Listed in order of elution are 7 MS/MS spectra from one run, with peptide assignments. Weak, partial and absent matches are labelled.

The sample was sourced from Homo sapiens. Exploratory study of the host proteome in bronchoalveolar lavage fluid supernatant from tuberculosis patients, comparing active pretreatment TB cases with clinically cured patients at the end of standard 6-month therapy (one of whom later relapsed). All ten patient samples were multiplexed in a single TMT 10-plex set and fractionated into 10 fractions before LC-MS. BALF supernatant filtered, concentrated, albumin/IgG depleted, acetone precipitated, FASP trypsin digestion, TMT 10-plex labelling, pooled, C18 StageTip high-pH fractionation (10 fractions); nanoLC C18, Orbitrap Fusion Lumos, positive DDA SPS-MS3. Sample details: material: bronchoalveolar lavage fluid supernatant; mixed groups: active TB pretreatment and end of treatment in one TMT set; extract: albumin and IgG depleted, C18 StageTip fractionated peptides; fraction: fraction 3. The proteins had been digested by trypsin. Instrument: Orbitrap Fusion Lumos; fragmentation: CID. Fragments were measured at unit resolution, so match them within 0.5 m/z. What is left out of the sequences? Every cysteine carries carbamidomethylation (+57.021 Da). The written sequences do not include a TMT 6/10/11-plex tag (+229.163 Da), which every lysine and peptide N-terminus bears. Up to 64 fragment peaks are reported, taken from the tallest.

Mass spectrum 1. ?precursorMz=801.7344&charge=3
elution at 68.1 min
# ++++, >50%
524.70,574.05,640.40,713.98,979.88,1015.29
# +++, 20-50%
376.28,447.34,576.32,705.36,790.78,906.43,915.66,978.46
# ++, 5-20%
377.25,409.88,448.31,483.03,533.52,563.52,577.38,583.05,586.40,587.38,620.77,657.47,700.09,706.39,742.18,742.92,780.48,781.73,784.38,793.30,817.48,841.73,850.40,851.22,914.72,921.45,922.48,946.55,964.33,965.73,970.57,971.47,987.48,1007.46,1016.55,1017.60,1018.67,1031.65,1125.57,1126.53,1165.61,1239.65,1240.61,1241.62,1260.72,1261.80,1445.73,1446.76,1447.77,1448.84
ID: YHSEAFTVNFGDTEEAK (99%)
Matched intensity: 31%
Neutral mass: 2402.181 Da
Annotation:
- y1, 376.28
- y1 M+1, 377.25
- y2, 447.34
- y2 M+1, 448.31
- b6^2, 483.03
- b7^2, 533.52
- y8^2, 563.52
- b8-H2O^2, 574.05
- y3, 576.32
- y3 M+1, 577.38
- b8^2, 583.05
- y9^2, 620.77
- y4, 705.36
- b11^2, 742.18
- b5, 817.48
- b13^2, 850.40
- b14^2, 914.72
- y6, 921.45
- y6 M+1, 922.48
- b6, 964.33
- y7, 978.46
- y8, 1125.57
- y9, 1239.65
- b9-H2O, 1260.72

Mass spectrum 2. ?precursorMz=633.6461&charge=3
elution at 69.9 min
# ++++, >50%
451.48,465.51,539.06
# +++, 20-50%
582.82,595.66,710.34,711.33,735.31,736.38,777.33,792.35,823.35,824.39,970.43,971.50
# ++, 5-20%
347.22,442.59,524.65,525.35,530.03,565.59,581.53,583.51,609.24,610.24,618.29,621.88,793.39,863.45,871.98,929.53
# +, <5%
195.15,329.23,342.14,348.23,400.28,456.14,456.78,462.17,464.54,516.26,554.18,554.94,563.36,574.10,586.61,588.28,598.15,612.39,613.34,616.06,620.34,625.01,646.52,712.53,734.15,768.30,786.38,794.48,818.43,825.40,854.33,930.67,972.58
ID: VAYGDGHFITFDGDR (99%)
Matched intensity: 68%
Neutral mass: 1897.916 Da
Annotation:
- b1, 329.23
- y3, 347.22
- b2, 400.28
- y4, 462.17
- b7^2, 465.51
- b8-H2O^2, 530.03
- b8^2, 539.06
- y9^2, 554.18
- b3, 563.36
- y10^2, 582.82
- b9^2, 595.66
- y5, 609.24
- y5 M+1, 610.24
- b4, 620.34
- y6, 710.34
- y6 M+1, 711.33
- b5, 735.31
- b5 M+1, 736.38
- b12^2, 777.33
- b6, 792.35
- b6 M+1, 793.39
- y7, 823.35
- y7 M+1, 824.39
- b7, 929.53
- y8, 970.43

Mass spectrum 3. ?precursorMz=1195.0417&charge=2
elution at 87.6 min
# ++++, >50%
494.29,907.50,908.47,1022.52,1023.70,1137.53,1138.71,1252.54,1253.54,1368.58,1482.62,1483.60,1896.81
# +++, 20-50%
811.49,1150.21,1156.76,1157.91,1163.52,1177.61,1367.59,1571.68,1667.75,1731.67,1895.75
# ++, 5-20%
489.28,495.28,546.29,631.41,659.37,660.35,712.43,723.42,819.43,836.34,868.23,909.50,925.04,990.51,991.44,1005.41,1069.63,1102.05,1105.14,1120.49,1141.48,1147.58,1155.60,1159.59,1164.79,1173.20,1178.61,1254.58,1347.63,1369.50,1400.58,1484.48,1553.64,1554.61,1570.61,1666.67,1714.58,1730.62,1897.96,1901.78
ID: VCGLCGNFDDN(+0.98)AINDFATR (99%)
Matched intensity: 46%
Neutral mass: 2388.069 Da
Annotation:
- b2, 489.28
- y4, 494.29
- y4 M+1, 495.28
- b3, 546.29
- a4, 631.41
- b4, 659.37
- b4 M+1, 660.35
- y6, 723.42
- b5, 819.43
- y7, 836.34
- y8, 907.50
- y8 M+1, 908.47
- b7, 990.51
- y9-NH3, 1005.41
- y9, 1022.52
- b8-NH3 or y10-NH3, 1120.49
- y10 or b8, 1137.53
- y11, 1252.54
- b10, 1367.59
- b11, 1482.62
- b12, 1553.64
- b12 M+1, 1554.61
- y14, 1570.61
- b13, 1666.67
- y15, 1730.62
- b15, 1895.75

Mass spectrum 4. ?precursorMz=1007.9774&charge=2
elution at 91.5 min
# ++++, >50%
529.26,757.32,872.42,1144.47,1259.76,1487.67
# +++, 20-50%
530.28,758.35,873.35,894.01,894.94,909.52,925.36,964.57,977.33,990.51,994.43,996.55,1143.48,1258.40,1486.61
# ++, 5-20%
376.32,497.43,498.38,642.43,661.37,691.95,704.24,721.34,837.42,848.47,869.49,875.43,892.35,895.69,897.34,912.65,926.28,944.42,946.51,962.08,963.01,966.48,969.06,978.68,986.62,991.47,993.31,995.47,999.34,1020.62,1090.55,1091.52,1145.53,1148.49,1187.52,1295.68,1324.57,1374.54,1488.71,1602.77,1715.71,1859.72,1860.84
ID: ALDLDDFAGFSCNQGR (90%)
Matched intensity: 30%
Neutral mass: 2013.940 Da
Annotation:
- b3, 529.26
- b3 M+1, 530.28
- b4, 642.43
- y6-NH3, 704.24
- y6, 721.34
- b5, 757.32
- b5 M+1, 758.35
- b6, 872.42
- y8, 925.36
- y8 M+1, 926.28
- b8, 1090.55
- y10, 1143.48
- y11, 1258.40
- y13, 1486.61

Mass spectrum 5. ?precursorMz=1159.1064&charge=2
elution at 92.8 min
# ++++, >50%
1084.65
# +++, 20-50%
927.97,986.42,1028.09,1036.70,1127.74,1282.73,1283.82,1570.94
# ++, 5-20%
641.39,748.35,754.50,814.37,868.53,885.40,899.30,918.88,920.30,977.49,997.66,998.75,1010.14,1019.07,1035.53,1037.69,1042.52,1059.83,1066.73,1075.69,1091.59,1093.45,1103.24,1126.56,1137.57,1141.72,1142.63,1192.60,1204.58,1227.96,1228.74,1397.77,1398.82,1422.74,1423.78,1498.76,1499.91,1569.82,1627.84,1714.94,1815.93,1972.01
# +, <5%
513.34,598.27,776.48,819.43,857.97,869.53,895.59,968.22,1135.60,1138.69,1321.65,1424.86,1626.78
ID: AVLQLNEEGVDTAGSTGVTLN (90%)
Matched intensity: 19%
Neutral mass: 2316.198 Da
Annotation:
- b3, 513.34
- b4, 641.39
- y8, 748.35
- b5, 754.50
- y9, 819.43
- b6, 868.53
- b6 M+1, 869.53
- y10, 920.30
- b7, 997.66
- y11, 1035.53
- b8, 1126.56
- b10, 1282.73
- b11, 1397.77
- b12, 1498.76
- b13, 1569.82
- b14, 1626.78

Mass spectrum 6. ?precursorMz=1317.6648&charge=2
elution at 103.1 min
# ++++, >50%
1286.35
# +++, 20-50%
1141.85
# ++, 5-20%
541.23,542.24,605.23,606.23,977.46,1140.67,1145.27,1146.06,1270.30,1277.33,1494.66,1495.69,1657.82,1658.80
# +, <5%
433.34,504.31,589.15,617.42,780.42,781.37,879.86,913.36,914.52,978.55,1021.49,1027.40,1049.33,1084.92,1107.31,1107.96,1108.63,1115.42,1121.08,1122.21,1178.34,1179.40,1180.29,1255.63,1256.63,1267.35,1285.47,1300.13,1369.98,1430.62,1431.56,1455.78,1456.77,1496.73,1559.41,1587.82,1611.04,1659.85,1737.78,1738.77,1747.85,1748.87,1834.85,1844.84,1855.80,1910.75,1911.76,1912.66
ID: IM(+15.99)N(+0.98)GEADAMSLDGGFVYIAGK (85%)
Matched intensity: 23%
Neutral mass: 2633.315 Da
Annotation:
- y2, 433.34
- y3, 504.31
- b3, 605.23
- b3 M+1, 606.23
- y4, 617.42
- y5, 780.42
- y5 M+1, 781.37
- b7, 977.46
- b7 M+1, 978.55
- y9, 1140.67
- y10, 1255.63
- y12, 1455.78
- b12, 1494.66
- y14, 1657.82
- b15-H2O, 1737.78

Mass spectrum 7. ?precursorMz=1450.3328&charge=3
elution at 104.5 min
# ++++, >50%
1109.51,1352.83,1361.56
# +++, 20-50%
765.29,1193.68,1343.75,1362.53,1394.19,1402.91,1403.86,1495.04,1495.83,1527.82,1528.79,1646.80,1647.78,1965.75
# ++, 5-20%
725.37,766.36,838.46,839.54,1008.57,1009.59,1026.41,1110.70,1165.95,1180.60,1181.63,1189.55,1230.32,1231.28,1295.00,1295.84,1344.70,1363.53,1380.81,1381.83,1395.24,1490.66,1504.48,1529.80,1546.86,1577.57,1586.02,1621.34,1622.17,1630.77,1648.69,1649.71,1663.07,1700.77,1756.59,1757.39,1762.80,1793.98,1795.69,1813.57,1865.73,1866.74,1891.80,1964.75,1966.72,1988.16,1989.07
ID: YQEDTCYGDAGSAFAVHDLEEDTW(+15.99)YATGILSFDK (65%)
Neutral mass: 4347.977 Da
Annotation:
- y4, 725.37
- b4, 765.29
- b4 M+1, 766.36
- y5, 838.46
- y5 M+1, 839.54
- y7, 1008.57
- y7 M+1, 1009.59
- b6, 1026.41
- b19^2, 1165.95
- y9, 1180.60
- y9 M+1, 1181.63
- b7, 1189.55
- b20^2, 1230.32
- b21^2, 1295.00
- y10, 1343.75
- y10 M+1, 1344.70
- b9, 1361.56
- b9 M+1, 1362.53
- b23^2, 1402.91
- y11-H2O, 1527.82
- y11-NH3, 1528.79
- y11-NH3 M+1, 1529.80
- y12, 1646.80
- b13, 1647.78
- b13 M+1, 1648.69
- b15, 1865.73
- b15 M+1, 1866.74
- b16, 1964.75